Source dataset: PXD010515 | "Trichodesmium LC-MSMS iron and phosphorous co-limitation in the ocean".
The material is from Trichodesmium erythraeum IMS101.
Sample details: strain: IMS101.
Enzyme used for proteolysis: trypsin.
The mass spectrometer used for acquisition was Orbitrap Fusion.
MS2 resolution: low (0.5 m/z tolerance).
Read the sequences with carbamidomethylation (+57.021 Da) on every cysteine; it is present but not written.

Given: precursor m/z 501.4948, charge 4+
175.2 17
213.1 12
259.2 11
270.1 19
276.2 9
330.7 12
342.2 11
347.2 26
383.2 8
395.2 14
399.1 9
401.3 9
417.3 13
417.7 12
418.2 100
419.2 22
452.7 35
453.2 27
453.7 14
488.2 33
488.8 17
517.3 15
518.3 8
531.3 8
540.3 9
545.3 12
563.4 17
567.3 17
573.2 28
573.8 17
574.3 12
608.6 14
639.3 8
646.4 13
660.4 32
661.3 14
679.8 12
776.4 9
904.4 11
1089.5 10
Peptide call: ADTHDVHGAALGPDEVAATR
Estimated confidence: 99%
Lower-ranked matches: nothing close
Formula: C83H131N27O31 | Share of listed intensity explained: 59% | Bonds covered: 14 of 19 | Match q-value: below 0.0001 | Protein match: Transketolase (Tery_0450, Q119B5) | Protein's organism: Trichodesmium erythraeum | Order taken from the database: A1-H4, L11-G12, P13-D14
Annotated peaks:
175.2: y1 +R
276.2: y2 +T
347.2: y3 +A
418.2: y4 +A
517.3: y5 +V
646.4: y6 +E
213.1: b4++
540.3: b5 +D
639.3: b6 +V
776.4: b7 +H
417.3: b8++ +G
904.4: b9 +A
452.7: b9++
488.2: b10++ +A
573.2: b12++ +LG
679.8: b14++ +PD
401.3: y4-NH3
270.1: b3-H2O
259.2: y2-NH3 or y5++
419.2: y4 13C